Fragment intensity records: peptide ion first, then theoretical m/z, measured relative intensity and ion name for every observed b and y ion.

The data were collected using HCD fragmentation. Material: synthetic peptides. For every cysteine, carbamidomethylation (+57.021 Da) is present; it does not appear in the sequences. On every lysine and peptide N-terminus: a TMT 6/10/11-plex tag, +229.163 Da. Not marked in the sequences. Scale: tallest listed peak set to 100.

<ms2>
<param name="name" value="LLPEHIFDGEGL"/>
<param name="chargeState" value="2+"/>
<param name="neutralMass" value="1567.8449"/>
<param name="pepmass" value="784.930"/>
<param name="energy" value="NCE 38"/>
<masses>132.102 189.123 343.254 456.338 466.792 540.326 553.391 597.840 626.350 637.283 682.434 690.872 719.382 819.493 932.577</masses>
<heights>2 5 18 43 25 5 2 22 7 2 100 8 3 37 7</heights>
<annotation>"y1+" "y2+" "b1+" "b2+" "b6++" "b7++" "b3+" "b8++" "b9++" "y6+" "b4+" "b10++" "b11++" "b5+" "b6+"</annotation>
</ms2>

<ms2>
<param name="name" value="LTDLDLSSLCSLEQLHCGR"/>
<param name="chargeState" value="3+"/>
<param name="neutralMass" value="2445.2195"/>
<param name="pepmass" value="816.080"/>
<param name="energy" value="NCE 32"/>
<masses>175.119 232.140 265.119 321.661 343.254 385.690 392.171 444.302 450.211 506.753 529.230 550.269 559.329 630.285 642.314 672.413 686.827 730.343 770.373 773.859 787.440 830.401 899.415 900.524 944.456 987.556 1012.499 1028.035 1052.494 1074.588 1099.531 1108.050 1136.561 1187.672 1259.562 1347.703 1372.646 1434.735 1459.678 1546.710 1676.861</masses>
<heights>6 16 7 3 7 4 44 3 7 7 55 9 19 20 29 14 9 8 37 5 100 5 51 25 2 26 24 7 2 31 46 2 4 23 50 8 7 6 6 5 2</heights>
<annotation>"y1+" "y2+" "y4++" "y5++" "b1+" "y6++" "y3+" "b2+" "y7++" "y8++" "y4+" "y9++" "b3+" "y10++" "y5+" "b4+" "y11++" "y12++" "y6+" "y13++" "b5+" "y14++" "y7+" "b6+" "y16++" "b7+" "y8+" "b16++" "y18++" "b8+" "y9+" "b17++" "b18++" "b9+" "y10+" "b10+" "y11+" "b11+" "y12+" "y13+" "b13+"</annotation>
</ms2>

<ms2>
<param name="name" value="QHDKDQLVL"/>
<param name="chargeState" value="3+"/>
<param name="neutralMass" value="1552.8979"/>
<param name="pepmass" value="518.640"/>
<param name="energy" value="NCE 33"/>
<masses>132.102 231.170 248.147 305.661 358.229 484.290 541.803 605.833 610.315 662.375 711.909</masses>
<heights>7 14 2 7 2 7 50 100 5 86 14</heights>
<annotation>"y1+" "y2+" "b2++" "b3++" "b1+" "b4++" "b5++" "b6++" "b3+" "b7++" "b8++"</annotation>
</ms2>

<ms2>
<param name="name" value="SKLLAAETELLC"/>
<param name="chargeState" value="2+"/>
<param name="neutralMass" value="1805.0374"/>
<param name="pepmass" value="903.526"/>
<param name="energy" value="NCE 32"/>
<masses>179.048 292.133 405.217 521.855 586.376 636.900 701.421 757.963 787.544 814.505 900.628 971.665 1042.703 1171.745 1272.793 1401.835 1514.919</masses>
<heights>12 11 2 5 15 16 100 71 2 17 3 3 2 3 1 4 2</heights>
<annotation>"y1+" "y2+" "y3+" "b6++" "b7++" "b8++" "b9++" "b10++" "b3+" "b11++" "b4+" "b5+" "b6+" "b7+" "b8+" "b9+" "b10+"</annotation>
</ms2>

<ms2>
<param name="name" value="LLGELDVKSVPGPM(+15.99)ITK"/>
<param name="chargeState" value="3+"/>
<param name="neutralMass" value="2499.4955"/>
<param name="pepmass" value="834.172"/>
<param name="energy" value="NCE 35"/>
<masses>343.254 376.276 417.751 446.262 456.338 477.323 494.789 513.360 590.407 642.402 663.924 707.440 755.486 756.974 766.468 805.500 816.002 834.011 834.496 870.513 873.515 882.537 891.517 930.057 969.582 988.570 1012.597 1023.089 1063.121 1079.631 1087.638 1174.670 1326.840 1413.872 1512.940 1667.014</masses>
<heights>25 18 6 2 14 22 23 3 10 13 23 66 4 74 4 3 9 14 100 38 1 2 4 2 10 34 1 3 2 3 2 2 7 9 12 2</heights>
<annotation>"b1+" "y1+" "y5++" "y6++" "b2+" "y2+" "y7++" "b3+" "y3+" "b4+" "b8++" "b9++" "b5+" "b10++" "y10++" "b11++" "y11++" "b12++" "y5+" "b6+" "y12++" "b13++" "y6+" "y13++" "b7+" "y7+" "b15++" "y15++" "b16++" "y16++" "y8+" "y9+" "b8+" "b9+" "b10+" "b12+"</annotation>
</ms2>